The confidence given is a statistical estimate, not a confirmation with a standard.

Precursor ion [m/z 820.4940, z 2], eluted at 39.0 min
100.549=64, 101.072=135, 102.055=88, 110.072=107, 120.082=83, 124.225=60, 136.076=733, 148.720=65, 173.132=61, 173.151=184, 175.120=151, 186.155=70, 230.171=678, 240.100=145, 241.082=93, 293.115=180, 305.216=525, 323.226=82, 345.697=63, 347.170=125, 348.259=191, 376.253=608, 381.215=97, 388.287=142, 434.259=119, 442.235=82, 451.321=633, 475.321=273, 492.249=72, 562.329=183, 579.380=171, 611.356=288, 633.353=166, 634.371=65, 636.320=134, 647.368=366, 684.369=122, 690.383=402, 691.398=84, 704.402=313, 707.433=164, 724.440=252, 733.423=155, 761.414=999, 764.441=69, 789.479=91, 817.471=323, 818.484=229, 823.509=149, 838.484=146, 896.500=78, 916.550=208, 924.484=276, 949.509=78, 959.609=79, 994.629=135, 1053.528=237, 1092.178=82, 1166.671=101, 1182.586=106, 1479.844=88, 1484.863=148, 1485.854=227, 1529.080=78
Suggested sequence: (+304.21)-AVGDGIVLC(+57.02)K(+304.21)
ID confidence: almost certain, 99%
Mods: a TMTpro tag on the N-terminus, carbamidomethylation on C9 and a TMTpro tag on K10 | Formula: C60[13C]14H128N14[15N]4O20S | Mass error: +6.7 ppm | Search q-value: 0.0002 | Order not shown by the fragments: G3-D4
Interpreted peaks:
* 451.321 = y1
* 611.356 = y2
* 724.440 = y3
* 823.509 = y4
* 376.253 = b1
* 475.321 = b2
* 647.368 = b4
* 704.402 = b5
* 817.471 = b6
* 916.550 = b7
* 348.259 = a1
* 789.479 = a6
* 305.216 = intact tag

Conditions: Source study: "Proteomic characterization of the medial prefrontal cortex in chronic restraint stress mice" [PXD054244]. The origin of the sample is Mus musculus. Sample details: material: medial prefrontal cortex. Cleaved with trypsin. Instrument: Orbitrap Fusion Lumos.